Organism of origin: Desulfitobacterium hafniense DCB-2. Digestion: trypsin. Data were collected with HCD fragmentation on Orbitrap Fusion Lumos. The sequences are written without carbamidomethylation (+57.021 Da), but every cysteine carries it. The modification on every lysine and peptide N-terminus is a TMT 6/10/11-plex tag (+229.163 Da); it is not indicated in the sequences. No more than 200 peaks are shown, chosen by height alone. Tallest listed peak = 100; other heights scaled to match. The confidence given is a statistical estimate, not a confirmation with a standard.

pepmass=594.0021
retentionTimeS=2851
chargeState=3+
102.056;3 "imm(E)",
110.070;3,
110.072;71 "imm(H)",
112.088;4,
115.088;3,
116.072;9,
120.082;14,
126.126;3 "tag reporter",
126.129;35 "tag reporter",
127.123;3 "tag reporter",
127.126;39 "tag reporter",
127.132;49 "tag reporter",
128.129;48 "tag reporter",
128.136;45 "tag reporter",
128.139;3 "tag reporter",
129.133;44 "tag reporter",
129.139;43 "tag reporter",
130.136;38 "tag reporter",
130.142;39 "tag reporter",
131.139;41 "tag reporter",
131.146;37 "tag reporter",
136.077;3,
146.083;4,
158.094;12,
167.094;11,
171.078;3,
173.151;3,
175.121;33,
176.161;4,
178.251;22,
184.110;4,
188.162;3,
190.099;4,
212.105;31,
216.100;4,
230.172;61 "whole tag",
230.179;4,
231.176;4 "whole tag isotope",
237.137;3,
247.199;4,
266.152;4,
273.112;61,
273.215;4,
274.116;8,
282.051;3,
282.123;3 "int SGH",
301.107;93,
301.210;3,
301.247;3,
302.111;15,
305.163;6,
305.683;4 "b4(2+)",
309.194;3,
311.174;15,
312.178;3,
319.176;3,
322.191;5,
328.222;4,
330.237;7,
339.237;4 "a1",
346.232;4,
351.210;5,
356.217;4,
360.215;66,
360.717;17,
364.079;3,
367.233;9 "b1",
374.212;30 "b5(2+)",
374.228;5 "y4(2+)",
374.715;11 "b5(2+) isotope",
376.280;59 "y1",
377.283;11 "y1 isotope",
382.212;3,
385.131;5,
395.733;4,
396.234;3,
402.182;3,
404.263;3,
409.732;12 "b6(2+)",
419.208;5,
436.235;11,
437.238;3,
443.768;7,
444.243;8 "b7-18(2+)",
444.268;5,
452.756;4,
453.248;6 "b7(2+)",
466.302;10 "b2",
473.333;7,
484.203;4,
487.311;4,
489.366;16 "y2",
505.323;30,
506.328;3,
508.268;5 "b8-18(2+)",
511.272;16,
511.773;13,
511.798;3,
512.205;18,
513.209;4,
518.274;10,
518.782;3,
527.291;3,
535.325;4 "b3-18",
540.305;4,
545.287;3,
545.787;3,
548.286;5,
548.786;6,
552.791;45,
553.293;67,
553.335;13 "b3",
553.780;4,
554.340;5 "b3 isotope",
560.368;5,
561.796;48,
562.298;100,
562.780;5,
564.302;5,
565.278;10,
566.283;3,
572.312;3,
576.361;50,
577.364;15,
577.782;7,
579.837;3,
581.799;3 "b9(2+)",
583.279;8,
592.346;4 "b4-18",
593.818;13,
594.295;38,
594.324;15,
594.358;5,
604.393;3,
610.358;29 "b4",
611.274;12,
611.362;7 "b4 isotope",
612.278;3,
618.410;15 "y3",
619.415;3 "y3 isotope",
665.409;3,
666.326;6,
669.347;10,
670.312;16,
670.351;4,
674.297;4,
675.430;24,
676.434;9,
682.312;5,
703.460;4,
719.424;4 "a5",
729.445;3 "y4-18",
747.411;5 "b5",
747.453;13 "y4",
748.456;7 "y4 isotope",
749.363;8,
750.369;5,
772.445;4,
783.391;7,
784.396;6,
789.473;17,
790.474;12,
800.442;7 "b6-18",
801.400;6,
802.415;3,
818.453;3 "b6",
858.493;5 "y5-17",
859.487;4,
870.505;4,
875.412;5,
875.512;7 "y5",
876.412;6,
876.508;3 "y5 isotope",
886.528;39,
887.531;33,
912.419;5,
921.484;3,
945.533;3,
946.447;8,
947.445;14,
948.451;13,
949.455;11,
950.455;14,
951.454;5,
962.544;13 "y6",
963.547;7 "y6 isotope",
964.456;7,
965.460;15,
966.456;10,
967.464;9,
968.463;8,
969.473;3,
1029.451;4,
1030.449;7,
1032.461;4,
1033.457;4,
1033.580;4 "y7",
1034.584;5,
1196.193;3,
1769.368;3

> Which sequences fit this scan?
1. HVSGHASQEELK 99%

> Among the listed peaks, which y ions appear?
y1, y2, y3, y4, y5, y6 and y7.